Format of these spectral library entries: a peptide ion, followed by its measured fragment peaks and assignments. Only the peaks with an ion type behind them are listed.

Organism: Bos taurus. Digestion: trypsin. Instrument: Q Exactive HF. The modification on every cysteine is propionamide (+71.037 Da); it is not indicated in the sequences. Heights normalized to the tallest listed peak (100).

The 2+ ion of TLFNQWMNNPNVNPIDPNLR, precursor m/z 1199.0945
m/z:175.119 | y:7 | assignment:y1; m/z:187.145 | y:5 | assignment:a2; m/z:215.140 | y:7 | assignment:b2; m/z:499.298 | y:100 | assignment:y4
m/z:587.276 | y:6 | assignment:b5-NH3; m/z:604.306 | y:6 | assignment:b5; m/z:614.317 | y:13 | assignment:y5; m/z:773.373 | y:6 | assignment:b6-NH3
m/z:824.464 | y:36 | assignment:y7; m/z:938.501 | y:20 | assignment:y8; m/z:1132.479 | y:7 | assignment:b9-NH3; m/z:1248.665 | y:34 | assignment:y11
m/z:1362.727 | y:6 | assignment:y12; m/z:1476.775 | y:13 | assignment:y13
Reliability: secure, 99%

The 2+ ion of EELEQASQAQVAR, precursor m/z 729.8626
m/z:241.083 | y:30 | assignment:b2-H2O; m/z:243.134 | y:44 | assignment:int EL; m/z:246.157 | y:35 | assignment:y2; m/z:259.093 | y:70 | assignment:b2
m/z:345.221 | y:20 | assignment:y3; m/z:354.167 | y:42 | assignment:b3-H2O; m/z:473.282 | y:17 | assignment:y4; m/z:483.206 | y:20 | assignment:b4-H2O
m/z:544.321 | y:21 | assignment:y5; m/z:672.380 | y:30 | assignment:y6; m/z:759.414 | y:79 | assignment:y7; m/z:830.449 | y:100 | assignment:y8
m/z:941.488 | y:23 | assignment:y9-NH3; m/z:958.516 | y:73 | assignment:y9; m/z:1087.541 | y:33 | assignment:y10
Reliability: secure, 99%

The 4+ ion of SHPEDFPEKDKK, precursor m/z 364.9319
m/z:102.055 | y:8 | assignment:immonium E; m/z:110.072 | y:18 | assignment:immonium H; m/z:120.081 | y:100 | assignment:immonium F; m/z:129.103 | y:67 | assignment:y1-H2O
m/z:130.087 | y:27 | assignment:y1-NH3; m/z:147.113 | y:39 | assignment:y1; m/z:199.107 | y:11 | assignment:int PE-CO; m/z:225.098 | y:42 | assignment:b2
m/z:227.103 | y:13 | assignment:int PE; m/z:244.132 | y:6 | assignment:int KD; m/z:248.813 | y:11 | assignment:y6^3+; m/z:275.208 | y:18 | assignment:y2
m/z:315.181 | y:5 | assignment:y5-H2O^2+; m/z:342.131 | y:16 | assignment:int PED; m/z:372.716 | y:45 | assignment:y6^2+; m/z:446.254 | y:7 | assignment:y7^2+
m/z:451.197 | y:7 | assignment:b4; m/z:470.226 | y:13 | assignment:int PEKD; m/z:518.327 | y:7 | assignment:y4; m/z:566.220 | y:28 | assignment:b5
m/z:647.380 | y:6 | assignment:y5
Reliability: secure, 99%

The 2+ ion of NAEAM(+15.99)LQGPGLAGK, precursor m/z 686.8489
m/z:102.055 | y:39 | assignment:immonium E; m/z:129.102 | y:28 | assignment:y1-H2O; m/z:147.113 | y:37 | assignment:y1; m/z:158.092 | y:67 | assignment:a2
m/z:186.087 | y:74 | assignment:b2; m/z:204.133 | y:36 | assignment:y2; m/z:275.172 | y:44 | assignment:y3; m/z:315.130 | y:42 | assignment:b3
m/z:542.331 | y:22 | assignment:y6; m/z:599.349 | y:100 | assignment:y7; m/z:710.376 | y:31 | assignment:y8-NH3; m/z:727.417 | y:21 | assignment:y8
m/z:987.520 | y:27 | assignment:y10; m/z:1058.561 | y:34 | assignment:y11
Reliability: secure, 99%